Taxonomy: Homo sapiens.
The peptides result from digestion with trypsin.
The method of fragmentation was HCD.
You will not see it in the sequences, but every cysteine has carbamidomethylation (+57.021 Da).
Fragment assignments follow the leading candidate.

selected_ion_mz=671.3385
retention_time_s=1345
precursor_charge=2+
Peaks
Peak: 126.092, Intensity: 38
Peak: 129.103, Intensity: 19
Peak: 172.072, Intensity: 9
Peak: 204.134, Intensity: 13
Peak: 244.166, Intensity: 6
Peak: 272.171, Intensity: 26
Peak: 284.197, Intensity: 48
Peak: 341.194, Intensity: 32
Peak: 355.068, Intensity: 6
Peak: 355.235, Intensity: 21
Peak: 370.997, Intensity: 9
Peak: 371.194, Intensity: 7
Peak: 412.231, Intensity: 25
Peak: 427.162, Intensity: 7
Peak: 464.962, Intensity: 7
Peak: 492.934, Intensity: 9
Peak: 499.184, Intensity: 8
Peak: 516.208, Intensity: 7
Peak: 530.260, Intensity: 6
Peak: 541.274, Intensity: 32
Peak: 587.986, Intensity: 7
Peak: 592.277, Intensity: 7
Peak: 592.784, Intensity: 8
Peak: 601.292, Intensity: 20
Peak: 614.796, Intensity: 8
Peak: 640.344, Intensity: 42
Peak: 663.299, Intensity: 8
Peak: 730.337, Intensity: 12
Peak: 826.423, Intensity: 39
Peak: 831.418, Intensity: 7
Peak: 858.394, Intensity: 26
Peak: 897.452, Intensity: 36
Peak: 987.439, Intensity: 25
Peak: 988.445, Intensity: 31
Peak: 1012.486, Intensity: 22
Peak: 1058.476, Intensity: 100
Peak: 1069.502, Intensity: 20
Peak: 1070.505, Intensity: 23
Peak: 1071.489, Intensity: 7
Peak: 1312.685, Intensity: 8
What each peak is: y2 = 272.171, y4 = 530.260, y5 = 601.292, y6 = 730.337, y7 = 858.394, y8 = 987.439, y9 = 1058.476, b2 = 284.197, b3 = 355.235, b6++ = 371.194, b9 = 1070.505, y8 isotope = 988.445
Sequence: [Acetyl]-LKAEQEAEEPR [very strong, 98%]
Modifications: acetylation on the N-terminus
Molecular formula: C56H92N16O22
Calculated monoisotopic mass: 1340.6572 Da
Precursor mass error: +3.9 ppm
Bond coverage: 7 of 10
Species: Homo sapiens